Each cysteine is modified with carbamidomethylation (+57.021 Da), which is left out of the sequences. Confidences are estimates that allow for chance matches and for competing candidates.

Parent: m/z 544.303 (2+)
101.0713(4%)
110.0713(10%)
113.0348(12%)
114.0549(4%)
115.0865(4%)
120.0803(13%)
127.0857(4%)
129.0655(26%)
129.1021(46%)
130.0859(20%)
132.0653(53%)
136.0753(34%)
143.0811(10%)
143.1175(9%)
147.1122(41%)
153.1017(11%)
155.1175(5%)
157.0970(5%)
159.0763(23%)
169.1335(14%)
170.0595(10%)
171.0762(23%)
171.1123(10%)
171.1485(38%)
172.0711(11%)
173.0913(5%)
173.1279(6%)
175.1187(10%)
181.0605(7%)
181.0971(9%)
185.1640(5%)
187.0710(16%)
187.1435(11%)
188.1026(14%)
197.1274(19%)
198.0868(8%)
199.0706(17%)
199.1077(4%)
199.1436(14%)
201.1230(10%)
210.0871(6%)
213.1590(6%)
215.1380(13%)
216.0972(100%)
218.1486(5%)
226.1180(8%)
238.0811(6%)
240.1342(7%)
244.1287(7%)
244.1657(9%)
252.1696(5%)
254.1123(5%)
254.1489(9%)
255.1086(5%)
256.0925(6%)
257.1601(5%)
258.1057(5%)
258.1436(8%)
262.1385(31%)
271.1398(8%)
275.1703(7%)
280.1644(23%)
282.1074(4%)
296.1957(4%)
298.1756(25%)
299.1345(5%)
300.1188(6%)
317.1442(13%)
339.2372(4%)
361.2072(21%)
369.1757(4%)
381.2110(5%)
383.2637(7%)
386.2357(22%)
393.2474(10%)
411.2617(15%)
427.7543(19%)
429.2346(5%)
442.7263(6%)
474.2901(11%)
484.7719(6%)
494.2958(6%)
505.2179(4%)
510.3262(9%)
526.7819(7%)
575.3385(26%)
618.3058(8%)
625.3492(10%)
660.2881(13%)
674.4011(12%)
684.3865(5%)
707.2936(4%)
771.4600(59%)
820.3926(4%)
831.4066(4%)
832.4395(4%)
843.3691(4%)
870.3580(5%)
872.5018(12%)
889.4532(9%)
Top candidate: TNTPVTIVDK
Est. probability: 0.99
Mods: none; Elemental formula: C47H82N12O17; Theoretical neutral mass: 1086.5921 Da; Share of listed intensity explained: 46%; Observed mass: 1086.591 Da; Order not fixed by the main ion series: T1-N2
Fragment matches:
- y1, 147.1122
- y2, 262.1385
- y3, 361.2072
- y4, 474.2901
- y5, 575.3385
- y6, 674.4011
- y7, 771.4600
- y7++, 386.2357
- y8, 872.5018
- b2, 216.0972
- b3, 317.1442
- y1-H2O, 129.1021
- y1-NH3, 130.0859
- y2-H2O, 244.1287
- y8-H2O++, 427.7543
- y9-H2O++, 484.7719
- b2-H2O, 198.0868
- b2-NH3, 199.0706
- b3-H2O, 299.1345
- b3-NH3, 300.1188
- a2, 188.1026
- internal TPV-H2O, 280.1644
- internal TPV, 298.1756
- internal PVTI, 411.2617
- internal TIVD, 429.2346
- internal PVTIV, 510.3262
- internal PVTIVD, 625.3492

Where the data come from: Proteins were cut into peptides with trypsin. Fragmentation by HCD; spectra measured on Q Exactive.